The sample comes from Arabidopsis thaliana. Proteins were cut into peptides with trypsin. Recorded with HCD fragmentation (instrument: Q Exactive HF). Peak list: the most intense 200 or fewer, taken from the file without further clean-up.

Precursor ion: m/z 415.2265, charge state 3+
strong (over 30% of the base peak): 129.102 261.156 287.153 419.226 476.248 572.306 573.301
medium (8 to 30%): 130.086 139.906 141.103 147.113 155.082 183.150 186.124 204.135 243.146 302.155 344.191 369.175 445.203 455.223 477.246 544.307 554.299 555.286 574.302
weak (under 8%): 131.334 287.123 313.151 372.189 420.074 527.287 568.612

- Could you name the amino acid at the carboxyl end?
  Lysine (K)

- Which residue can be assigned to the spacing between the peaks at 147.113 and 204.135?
  Gap of 57.022 observed, consistent with residue mass 57.021 for glycine (G).

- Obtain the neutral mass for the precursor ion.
  With 1.00728 as the proton mass, (m/z − 1.00728) × 3 = 1242.658 Da.

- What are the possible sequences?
  (cam)-KGETVVPGGTGGK
Assignment confidence: 85%
Also possible: none of these (15%)

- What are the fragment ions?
  m/z 147.113: y1
m/z 204.135: y2
m/z 261.156: y3
m/z 419.226: y5
m/z 476.248: y6
m/z 573.301: y7
m/z 287.153: y7++
m/z 186.124: b1
m/z 243.146: b2
m/z 372.189: b3
m/z 572.306: b5
m/z 129.102: y1-H2O
m/z 130.086: y1-NH3
m/z 455.223: b4-H2O
m/z 554.299: b5-H2O
m/z 344.191: a3
m/z 544.307: a5
m/z 155.082: int(PG)
m/z 313.151: int(PGGT)
m/z 574.302: y7 isotope

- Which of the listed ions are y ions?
  y1, y2, y3, y5, y6 and y7.

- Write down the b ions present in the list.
  b1, b2, b3 and b5.

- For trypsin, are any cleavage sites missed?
  Yes, 1; the enzyme did not cut after K1.